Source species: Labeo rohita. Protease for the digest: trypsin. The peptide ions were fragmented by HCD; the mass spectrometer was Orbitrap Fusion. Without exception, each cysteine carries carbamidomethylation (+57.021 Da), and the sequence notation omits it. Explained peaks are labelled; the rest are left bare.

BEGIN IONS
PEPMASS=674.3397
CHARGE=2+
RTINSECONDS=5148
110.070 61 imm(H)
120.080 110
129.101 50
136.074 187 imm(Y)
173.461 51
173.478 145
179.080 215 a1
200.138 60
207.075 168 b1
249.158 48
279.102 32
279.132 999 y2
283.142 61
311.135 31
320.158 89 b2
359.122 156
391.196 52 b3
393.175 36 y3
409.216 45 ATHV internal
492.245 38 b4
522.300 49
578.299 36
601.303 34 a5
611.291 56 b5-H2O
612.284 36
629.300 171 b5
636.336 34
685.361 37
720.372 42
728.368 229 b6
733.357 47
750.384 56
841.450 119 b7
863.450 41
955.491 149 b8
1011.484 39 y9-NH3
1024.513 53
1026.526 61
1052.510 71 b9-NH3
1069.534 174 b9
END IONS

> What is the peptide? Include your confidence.
[+43.0058]-YIATHVLNNPY (0.90)

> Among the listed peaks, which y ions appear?
y2 and y3.

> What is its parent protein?
Type-1 angiotensin II receptor (ROHU_029782, A0A498LWH2), residues 689 to 699; number of other genes with the same peptide: 1.

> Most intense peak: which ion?
Identity of m/z 279.132: y2 - the last 2 residues (PY), charge 1+.

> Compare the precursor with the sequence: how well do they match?
The calculated m/z comes out at 674.3382, for an error of +2.2 ppm.